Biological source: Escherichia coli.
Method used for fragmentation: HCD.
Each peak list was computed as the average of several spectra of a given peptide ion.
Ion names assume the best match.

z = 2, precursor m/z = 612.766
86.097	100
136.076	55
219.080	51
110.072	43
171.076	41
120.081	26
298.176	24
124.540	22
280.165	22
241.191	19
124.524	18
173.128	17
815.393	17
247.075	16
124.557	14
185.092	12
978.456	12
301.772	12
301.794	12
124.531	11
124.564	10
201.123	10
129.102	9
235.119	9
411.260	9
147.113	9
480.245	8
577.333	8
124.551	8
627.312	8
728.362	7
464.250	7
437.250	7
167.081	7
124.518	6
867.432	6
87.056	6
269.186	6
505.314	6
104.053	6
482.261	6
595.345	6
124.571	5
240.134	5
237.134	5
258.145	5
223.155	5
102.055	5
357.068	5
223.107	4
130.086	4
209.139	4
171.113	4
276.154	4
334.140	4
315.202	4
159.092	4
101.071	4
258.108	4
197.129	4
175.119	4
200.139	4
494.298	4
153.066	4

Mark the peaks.
- y1 +K, 147.113
- y2 +E, 276.154
- y4 +GF, 480.245
- y5 +F, 627.312
- y6 +T, 728.362
- y7 +S, 815.393
- y8 +Y, 978.456
- b2 +DM, 247.075
- y1-18, 129.102
- y1-17, 130.086
- y2-18, 258.145
- a2, 219.080
- int GFE, 334.140
- Imm-E, 102.055
- Imm-M, 104.053
- Imm-F, 120.081
- Imm-Y, 136.076

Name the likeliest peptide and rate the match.
DMYSTFGFEK
Reliability: high, 99%
Other possibilities: n/a